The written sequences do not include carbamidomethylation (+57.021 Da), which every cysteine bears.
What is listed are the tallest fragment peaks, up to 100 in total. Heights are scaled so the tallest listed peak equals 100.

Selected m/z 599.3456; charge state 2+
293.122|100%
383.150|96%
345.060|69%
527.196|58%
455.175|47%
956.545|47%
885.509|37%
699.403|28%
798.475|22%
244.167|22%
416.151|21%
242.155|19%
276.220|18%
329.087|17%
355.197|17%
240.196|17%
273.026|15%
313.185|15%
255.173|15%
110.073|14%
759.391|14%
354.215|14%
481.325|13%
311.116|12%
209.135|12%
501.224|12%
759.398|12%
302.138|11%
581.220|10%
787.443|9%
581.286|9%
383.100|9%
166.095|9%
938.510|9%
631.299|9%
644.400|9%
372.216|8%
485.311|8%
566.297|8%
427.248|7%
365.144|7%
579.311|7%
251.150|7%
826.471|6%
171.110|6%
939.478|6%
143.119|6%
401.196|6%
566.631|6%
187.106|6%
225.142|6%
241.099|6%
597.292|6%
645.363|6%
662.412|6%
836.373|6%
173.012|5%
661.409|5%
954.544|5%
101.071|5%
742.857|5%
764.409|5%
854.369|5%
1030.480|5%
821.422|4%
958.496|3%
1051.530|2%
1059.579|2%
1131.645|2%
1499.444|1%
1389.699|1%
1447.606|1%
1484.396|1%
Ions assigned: {"y2": 244.167, "y4": 485.311, "y6": 699.403, "y7": 798.475, "y8": 885.509, "y9": 956.545, "b4": 313.185, "b9": 826.471, "y3-H2O": 354.215, "y3-NH3": 355.197, "a2": 101.071, "int(SVD)": 302.138}
First choice: AGIASVDVIQPK
Chance of being right: 0.99
Close rivals: none found
Modified residues: none
Molecular formula: C53H92N14O17
Error: +0.1 ppm
Share of listed intensity explained: 22%
Precursor neutral mass: 1196.677 Da

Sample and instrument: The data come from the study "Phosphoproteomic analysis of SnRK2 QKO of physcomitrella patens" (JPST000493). The study looks for phosphoproteins that act downstream of SnRK2 protein kinases in abscisic acid (ABA) signalling in the moss Physcomitrella patens. Phosphoproteomes of a SnRK2 quadruple knockout mutant were measured by label-free LC-MS/MS, presumably alongside wild type. Sample conditions: organism: Physcomitrella patens. Proteolysis: trypsin. Mass spectrometer used: TripleTOF 5600.